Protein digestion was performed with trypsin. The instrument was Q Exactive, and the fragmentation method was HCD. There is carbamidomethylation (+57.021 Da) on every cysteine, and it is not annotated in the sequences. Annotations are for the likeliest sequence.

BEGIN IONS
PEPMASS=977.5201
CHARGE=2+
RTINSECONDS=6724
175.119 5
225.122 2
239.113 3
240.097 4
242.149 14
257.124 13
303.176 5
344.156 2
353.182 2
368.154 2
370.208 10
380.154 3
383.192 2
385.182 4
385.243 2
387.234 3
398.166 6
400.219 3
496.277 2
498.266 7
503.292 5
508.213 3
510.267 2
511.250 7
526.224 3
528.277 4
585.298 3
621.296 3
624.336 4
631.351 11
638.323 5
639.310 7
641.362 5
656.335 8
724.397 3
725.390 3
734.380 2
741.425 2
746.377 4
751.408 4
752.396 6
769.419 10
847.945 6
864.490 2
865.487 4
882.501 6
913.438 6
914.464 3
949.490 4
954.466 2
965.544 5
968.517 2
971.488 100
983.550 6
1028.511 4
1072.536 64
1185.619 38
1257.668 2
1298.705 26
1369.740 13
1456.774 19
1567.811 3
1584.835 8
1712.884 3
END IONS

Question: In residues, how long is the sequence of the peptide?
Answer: The peptide is 17 residues long.

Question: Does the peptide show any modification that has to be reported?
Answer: The answer is no.

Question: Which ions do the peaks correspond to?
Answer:
175.12: y1 +R
303.18: y2 +Q
503.29: y4 +SI
631.35: y5 +Q
746.38: y6 +D
971.49: y8 +PQ
1072.54: y9 +T
1185.62: y10 +L
1298.71: y11 +L
1369.74: y12 +A
1456.77: y13 +S
1584.84: y14 +Q
1712.88: y15 +Q
242.15: b2 +LQ
370.21: b3 +Q
498.27: b4 +Q
585.30: b5 +S
656.34: b6 +A
769.42: b7 +L
882.50: b8 +L
983.55: b9 +T
954.47: y8-17
1567.81: y14-17
847.95: y15-18^2
225.12: b2-17
353.18: b3-17
638.32: b6-18
639.31: b6-17
751.41: b7-18
752.40: b7-17
864.49: b8-18
965.54: b9-18
741.43: a7
968.52: p-18^2
257.12: internal QQ
344.16: internal QQS
385.18: internal QQQ
385.24: internal SALL
400.22: internal QSAL

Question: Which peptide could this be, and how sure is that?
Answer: LQQQSALLTPQDQSIQR
Confidence: almost certain, 99%

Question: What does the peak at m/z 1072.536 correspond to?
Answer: What appears at m/z 1072.536 is y9, namely the last 9 residues (TPQDQSIQR), charge 1+.

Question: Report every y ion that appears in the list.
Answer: y1, y2, y4, y5, y6, y8, y9, y10, y11, y12, y13, y14 and y15.

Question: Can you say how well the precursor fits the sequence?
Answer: The expected m/z is 977.5213, making the error -1.2 ppm.

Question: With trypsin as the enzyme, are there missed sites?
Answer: None present.